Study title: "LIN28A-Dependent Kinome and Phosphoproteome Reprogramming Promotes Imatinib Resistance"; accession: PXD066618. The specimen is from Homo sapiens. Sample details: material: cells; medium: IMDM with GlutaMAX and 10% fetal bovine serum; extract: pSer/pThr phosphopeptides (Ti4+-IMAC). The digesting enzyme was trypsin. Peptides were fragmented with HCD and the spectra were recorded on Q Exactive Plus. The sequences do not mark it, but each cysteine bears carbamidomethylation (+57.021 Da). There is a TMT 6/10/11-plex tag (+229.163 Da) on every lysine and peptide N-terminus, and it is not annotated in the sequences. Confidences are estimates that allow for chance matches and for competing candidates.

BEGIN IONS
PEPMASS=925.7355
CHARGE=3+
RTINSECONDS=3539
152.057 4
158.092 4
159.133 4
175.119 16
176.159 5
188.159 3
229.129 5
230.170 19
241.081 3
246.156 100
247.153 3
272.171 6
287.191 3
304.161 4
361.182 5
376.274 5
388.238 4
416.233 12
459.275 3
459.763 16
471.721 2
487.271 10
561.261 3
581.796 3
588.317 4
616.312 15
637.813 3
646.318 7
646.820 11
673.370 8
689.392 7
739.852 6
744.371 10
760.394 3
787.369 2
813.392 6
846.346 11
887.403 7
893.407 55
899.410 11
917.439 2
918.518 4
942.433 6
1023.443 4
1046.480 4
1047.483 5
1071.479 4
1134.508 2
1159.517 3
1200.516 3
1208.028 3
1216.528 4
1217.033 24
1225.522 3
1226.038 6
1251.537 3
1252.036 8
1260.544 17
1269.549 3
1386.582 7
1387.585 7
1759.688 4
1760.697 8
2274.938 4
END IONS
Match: GEAEQS(ph)EEEADEEDKAEDAR
Probability correct: 0.99
Formula: C102[13C]8H174N27[15N]2O52P | Theoretical neutral mass: 2774.1809 Da | Share of listed intensity explained: 57% | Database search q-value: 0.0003 | From protein: Microtubule-associated protein 1B (MAP1B, P46821) | Location: 1011-1030 | Organism: Homo sapiens | Observed mass: 2774.185 Da | Stretches of unproven order: S6-D11, E13-D14, A16-E17
Peak annotations:
m/z 158.09: y1-NH3
m/z 175.12: y1
m/z 229.13: y2-NH3
m/z 230.17: cleaved tag
m/z 246.16: y2
m/z 287.19: b1
m/z 361.18: y3
m/z 388.24: a2
m/z 416.23: b2
m/z 459.28: a3
m/z 459.76: y6++
m/z 487.27: b3
m/z 561.26: y5
m/z 581.80: y8++
m/z 588.32: a4
m/z 616.31: b4
m/z 646.32: y9++
m/z 646.82: y9++ isotope
m/z 673.37: int EDKA
m/z 744.37: b5
m/z 813.39: b6-H3PO4
m/z 918.52: y6
m/z 942.43: b7-H3PO4
m/z 1071.48: b8-H3PO4
m/z 1200.52: b9-H3PO4
m/z 1216.53: b18-H3PO4++
m/z 1386.58: b11-H3PO4
m/z 1387.59: b11-H3PO4 isotope
m/z 1759.69: b14-H3PO4
m/z 1760.70: b14-H3PO4 isotope